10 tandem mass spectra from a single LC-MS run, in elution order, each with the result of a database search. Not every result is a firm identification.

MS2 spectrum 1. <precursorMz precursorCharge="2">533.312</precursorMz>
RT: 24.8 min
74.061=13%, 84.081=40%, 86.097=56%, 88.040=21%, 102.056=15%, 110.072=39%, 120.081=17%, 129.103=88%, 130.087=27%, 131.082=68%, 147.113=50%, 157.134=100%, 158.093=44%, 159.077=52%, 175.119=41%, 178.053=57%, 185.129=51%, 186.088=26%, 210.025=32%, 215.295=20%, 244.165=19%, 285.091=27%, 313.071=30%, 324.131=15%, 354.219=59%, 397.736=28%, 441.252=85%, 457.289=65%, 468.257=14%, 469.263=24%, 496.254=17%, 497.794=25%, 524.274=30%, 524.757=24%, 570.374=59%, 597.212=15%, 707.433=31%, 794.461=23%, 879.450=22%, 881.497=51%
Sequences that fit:
1. ALSSHLGRPK (confidence 0.99)
Theoretical neutral mass: 1064.6091 Da
Explained intensity: 61%
Interpreted peaks: 157.134 -> a2, 129.103 -> y1-H2O, 441.252 -> y8++, 457.289 -> y4, 570.374 -> y5, 354.219 -> y6++, 86.097 -> immonium L/I, 185.129 -> b2, 881.497 -> y8, 147.113 -> y1, 84.081 -> immonium K-NH3, 110.072 -> immonium H, 707.433 -> y6, 397.736 -> y7++, 130.087 -> y1-NH3, 497.794 -> y9++, 794.461 -> y7, 244.165 -> y2, 496.254 -> b5, 468.257 -> a5

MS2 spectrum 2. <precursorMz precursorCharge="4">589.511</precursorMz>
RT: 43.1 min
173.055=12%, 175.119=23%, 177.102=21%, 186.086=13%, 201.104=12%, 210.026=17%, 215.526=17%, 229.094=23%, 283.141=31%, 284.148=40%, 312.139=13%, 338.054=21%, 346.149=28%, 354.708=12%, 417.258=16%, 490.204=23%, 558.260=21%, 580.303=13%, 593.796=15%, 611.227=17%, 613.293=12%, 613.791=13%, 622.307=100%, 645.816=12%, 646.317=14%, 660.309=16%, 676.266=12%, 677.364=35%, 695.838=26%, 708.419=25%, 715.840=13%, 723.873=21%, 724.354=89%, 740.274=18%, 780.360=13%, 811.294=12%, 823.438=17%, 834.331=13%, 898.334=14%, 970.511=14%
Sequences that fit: no reliable match

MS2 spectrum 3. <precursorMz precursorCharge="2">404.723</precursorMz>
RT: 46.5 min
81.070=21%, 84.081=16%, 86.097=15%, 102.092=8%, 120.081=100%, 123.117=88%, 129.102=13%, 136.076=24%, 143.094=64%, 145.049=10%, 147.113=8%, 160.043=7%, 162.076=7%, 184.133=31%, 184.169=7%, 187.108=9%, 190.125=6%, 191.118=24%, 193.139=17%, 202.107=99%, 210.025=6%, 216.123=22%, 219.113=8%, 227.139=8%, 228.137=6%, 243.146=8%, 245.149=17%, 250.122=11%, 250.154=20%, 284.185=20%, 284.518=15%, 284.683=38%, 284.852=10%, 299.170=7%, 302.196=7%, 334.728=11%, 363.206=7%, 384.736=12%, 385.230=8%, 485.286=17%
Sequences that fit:
1. FANLICK (confidence 0.35)
Interpreted peaks: 120.081 -> immonium F, 191.118 -> a2, 84.081 -> immonium K-NH3, 86.097 -> immonium L/I, 129.102 -> y1-H2O, 250.122 -> y2, 147.113 -> y1, 219.113 -> b2, 299.170 -> internal ANL, 363.206 -> y3

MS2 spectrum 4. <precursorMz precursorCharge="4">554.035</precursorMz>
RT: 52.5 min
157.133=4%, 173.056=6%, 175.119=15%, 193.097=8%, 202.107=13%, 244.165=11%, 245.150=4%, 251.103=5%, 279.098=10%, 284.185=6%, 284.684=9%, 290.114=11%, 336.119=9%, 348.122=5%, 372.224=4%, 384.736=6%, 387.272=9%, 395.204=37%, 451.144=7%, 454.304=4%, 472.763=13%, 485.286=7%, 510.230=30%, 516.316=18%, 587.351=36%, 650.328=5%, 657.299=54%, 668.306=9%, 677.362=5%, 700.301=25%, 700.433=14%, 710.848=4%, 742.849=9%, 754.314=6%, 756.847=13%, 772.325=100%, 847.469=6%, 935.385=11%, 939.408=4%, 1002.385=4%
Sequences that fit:
1. AM[Oxidation]EIAGHRGGGSSDGLLAEIVR as its M+1 isotope (confidence 0.90)
Theoretical neutral mass: 2211.1066 Da
Explained intensity: 24%
Interpreted peaks: 587.351 -> y5, 700.301 -> b15++, 516.316 -> y4, 175.119 -> y1, 700.433 -> y6, 756.847 -> b16++, 387.272 -> y3, 348.122 -> b3

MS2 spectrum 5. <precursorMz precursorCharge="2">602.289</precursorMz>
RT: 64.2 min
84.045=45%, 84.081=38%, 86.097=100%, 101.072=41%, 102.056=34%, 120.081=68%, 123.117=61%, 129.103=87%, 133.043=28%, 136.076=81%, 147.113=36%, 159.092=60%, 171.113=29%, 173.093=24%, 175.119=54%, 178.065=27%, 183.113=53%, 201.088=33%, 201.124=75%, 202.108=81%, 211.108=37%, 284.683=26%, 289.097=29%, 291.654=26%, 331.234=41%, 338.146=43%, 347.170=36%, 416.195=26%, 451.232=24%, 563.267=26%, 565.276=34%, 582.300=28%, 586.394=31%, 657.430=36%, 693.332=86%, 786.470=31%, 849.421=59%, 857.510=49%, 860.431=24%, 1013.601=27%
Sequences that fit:
1. EVDPTVFHM[Oxidation]L (confidence 0.75)
Interpreted peaks: 86.097 -> immonium L/I, 201.124 -> a2, 120.081 -> immonium F, 84.045 -> immonium E-H2O, 211.108 -> b2-H2O, 102.056 -> a1, 582.300 -> internal PTVFH, 563.267 -> y4, 416.195 -> y3, 860.431 -> y7

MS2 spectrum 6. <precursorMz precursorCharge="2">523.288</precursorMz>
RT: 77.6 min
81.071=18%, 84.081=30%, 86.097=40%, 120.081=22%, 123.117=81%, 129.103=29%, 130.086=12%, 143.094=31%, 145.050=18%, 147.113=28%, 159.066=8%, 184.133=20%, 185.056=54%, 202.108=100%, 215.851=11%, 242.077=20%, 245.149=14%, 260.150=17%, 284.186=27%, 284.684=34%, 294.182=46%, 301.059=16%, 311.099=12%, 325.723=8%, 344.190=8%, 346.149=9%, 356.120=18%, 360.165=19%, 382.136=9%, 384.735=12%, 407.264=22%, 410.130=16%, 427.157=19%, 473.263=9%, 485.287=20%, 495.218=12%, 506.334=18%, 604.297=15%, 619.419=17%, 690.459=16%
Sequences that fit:
1. SN[Ammonia-loss]GNALVIFK (confidence 0.70)
Interpreted peaks: 185.056 -> b2, 294.182 -> y2, 86.097 -> immonium L/I, 84.081 -> immonium K-NH3, 129.103 -> y1-H2O, 147.113 -> y1, 407.264 -> y3, 120.081 -> immonium F, 242.077 -> b3, 427.157 -> b5, 356.120 -> b4, 506.334 -> y4, 619.419 -> y5, 410.130 -> b5-NH3, 690.459 -> y6, 130.086 -> y1-NH3

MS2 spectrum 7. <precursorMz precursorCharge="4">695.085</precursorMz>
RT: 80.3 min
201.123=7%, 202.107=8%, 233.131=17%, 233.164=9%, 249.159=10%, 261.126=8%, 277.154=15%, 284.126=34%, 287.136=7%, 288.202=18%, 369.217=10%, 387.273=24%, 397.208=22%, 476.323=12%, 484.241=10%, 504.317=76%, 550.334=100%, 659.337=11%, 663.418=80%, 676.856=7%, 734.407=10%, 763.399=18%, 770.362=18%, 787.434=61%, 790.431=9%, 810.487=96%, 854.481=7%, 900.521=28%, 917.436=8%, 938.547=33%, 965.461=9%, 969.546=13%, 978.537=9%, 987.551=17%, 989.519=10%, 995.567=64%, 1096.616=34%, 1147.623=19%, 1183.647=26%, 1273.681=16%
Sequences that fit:
1. M[Oxidation]LAAFGQITQHFTHWNDPSGIFDK (confidence 0.25)
Interpreted peaks: 763.399 -> y7, 233.131 -> a2, 965.461 -> y16++, 261.126 -> b2

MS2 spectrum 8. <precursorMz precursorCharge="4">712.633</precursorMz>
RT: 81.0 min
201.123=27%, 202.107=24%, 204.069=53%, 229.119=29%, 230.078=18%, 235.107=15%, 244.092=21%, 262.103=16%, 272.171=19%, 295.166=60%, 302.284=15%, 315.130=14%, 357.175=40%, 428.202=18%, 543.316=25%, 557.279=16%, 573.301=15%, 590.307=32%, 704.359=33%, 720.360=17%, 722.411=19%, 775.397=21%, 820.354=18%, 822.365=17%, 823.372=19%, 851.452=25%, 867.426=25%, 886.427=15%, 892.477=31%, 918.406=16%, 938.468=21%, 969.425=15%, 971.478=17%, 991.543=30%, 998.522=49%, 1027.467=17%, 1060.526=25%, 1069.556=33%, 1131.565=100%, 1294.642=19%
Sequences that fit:
1. NKEVVGDLLVHEVC[Propionamide]HIVYSVPEGLK (confidence 0.25)
Interpreted peaks: 892.477 -> y8, 991.543 -> y9, 543.316 -> y5, 1294.642 -> b23++

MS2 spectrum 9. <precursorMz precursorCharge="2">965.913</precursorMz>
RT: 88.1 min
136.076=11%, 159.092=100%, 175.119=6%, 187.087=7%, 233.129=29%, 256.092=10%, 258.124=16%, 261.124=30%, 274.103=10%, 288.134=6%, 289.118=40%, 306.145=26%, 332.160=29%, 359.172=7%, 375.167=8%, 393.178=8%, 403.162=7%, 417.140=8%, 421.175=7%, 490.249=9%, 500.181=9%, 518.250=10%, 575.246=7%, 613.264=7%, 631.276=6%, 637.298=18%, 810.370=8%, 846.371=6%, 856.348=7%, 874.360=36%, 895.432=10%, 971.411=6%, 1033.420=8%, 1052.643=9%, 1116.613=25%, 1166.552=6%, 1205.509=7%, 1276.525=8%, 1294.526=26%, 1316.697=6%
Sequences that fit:
1. EGSFPGDM[Oxidation]TLGGEPYAWT (confidence 0.90)
Theoretical neutral mass: 1929.8091 Da
Explained intensity: 68%
Interpreted peaks: 159.092 -> immonium W, 874.360 -> b9-CH4SO, 261.124 -> internal PY, 332.160 -> internal SFP, 233.129 -> internal PY-CO, 306.145 -> y2, 1294.526 -> b13, 637.298 -> y5, 258.124 -> internal AW, 136.076 -> immonium Y, 256.092 -> b3-H2O, 274.103 -> b3, 1033.420 -> b10-H2O, 393.178 -> a4, 1276.525 -> b13-H2O, 421.175 -> b4, 403.162 -> b4-H2O, 359.172 -> y3-H2O, 575.246 -> b6, 288.134 -> y2-H2O, 631.276 -> internal PGDM[Oxidation]TL

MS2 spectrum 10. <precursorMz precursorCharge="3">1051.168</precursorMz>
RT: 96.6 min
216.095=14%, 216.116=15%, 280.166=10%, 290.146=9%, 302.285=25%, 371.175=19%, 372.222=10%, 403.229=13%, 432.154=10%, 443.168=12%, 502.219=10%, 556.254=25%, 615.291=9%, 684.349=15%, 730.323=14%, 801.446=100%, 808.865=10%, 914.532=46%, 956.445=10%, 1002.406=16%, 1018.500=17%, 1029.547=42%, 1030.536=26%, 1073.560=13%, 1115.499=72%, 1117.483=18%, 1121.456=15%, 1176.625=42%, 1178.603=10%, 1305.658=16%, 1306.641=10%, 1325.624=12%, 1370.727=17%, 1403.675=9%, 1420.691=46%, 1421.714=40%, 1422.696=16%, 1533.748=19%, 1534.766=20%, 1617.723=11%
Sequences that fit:
1. MDNAKPC[Carbamidomethyl]GGAIPLC[Carbamidomethyl]MIDEFDLPTSIIDR as its M+2 isotope (confidence 0.90)
Theoretical neutral mass: 3148.4701 Da
Explained intensity: 59%
Interpreted peaks: 801.446 -> y7, 1115.499 -> b11, 914.532 -> y8, 1420.691 -> y12, 1176.625 -> y10, 1029.547 -> y9, 556.254 -> internal PC[Carbamidomethyl]GGAI, 371.175 -> internal PLC[Carbamidomethyl], 1002.406 -> b10, 1305.658 -> y11, 730.323 -> internal PLC[Carbamidomethyl]MID, 403.229 -> y3, 443.168 -> internal PC[Carbamidomethyl]GGA, 1325.624 -> b13, 432.154 -> b4, 808.865 -> b15++, 1403.675 -> y12-NH3, 290.146 -> y2

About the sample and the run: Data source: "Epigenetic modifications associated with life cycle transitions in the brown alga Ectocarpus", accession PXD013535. Species: Ectocarpus siliculosus. Sample details: strain: Ec32; material: histones from isolated nuclei; extract: acid-extracted histones, SDS-PAGE gel band, protease digest. Cleavage enzyme: trypsin. Mass spectrometer Q Exactive HF-X, fragmentation HCD.